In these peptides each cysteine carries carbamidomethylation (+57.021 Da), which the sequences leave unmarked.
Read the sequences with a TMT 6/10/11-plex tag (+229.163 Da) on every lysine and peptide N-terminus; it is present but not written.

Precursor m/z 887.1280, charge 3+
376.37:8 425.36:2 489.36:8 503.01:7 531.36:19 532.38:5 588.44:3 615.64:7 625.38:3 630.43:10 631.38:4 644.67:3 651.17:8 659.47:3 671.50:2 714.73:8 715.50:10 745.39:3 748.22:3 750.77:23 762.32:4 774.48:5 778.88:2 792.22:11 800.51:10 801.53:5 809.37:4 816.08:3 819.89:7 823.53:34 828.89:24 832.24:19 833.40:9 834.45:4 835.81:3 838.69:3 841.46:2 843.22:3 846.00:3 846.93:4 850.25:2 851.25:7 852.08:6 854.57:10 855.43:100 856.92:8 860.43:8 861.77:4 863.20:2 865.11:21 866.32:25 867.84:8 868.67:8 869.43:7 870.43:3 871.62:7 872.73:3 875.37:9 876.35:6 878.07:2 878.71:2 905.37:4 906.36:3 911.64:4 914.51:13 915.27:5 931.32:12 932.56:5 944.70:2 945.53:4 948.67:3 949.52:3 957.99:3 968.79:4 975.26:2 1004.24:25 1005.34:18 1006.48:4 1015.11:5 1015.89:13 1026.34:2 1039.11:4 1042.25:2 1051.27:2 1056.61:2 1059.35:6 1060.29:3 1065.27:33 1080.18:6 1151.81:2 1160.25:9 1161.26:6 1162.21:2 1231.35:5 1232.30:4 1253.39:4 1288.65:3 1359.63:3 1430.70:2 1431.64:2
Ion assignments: 531.36 [y5], 630.43 [y6 +V], 832.24 [y8 +SD], 931.32 [y9 +V], 1059.35 [y10 +Q], 1160.25 [y11 +T], 1231.35 [y12 +A], 1359.63 [y13 +Q], 1430.70 [y14 +A], 828.89 [y16++ +PQ], 762.32 [b4], 875.37 [b5 +L], 1004.24 [b6 +E], 651.17 [b9++ +PQA], 750.77 [b11++ +QA], 865.11 [b13++ +TQ], 914.51 [b14++ +V], 1015.89 [b16++ +SD], 1065.27 [b17++ +V], 792.22 [b12-NH3++ or b12-H2O++], 532.38 [y5 isotope], 631.38 [y6 isotope], 833.40 [y8 isotope], 876.35 [b5 isotope], 1005.34 [b6 isotope], 1060.29 [y10 isotope], 1161.26 [y11 isotope], 1232.30 [y12 isotope], 1431.64 [y14 isotope]
Ranking: {"FTFHLEPQAQATQVSDVPATSR": "near certain, 99%"}
Formula: C115[13C]4H184N31[15N]O37 | Calculated mass: 2658.3605 Da | Precursor error: +0.6 ppm | Intensity explained: 42% | Taxon: Homo sapiens

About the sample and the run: The sample was taken from Homo sapiens. Experimental condition: run type: fraction series; material: hiPSC-derived pancreatic endocrine cells and adult pancreatic islets (mixed in TMT pool); extract: basic pH reversed-phase peptide fraction. Peptides were generated by digestion with trypsin. Instrument: Orbitrap Fusion, CID. MS2 resolution: low (0.5 m/z tolerance).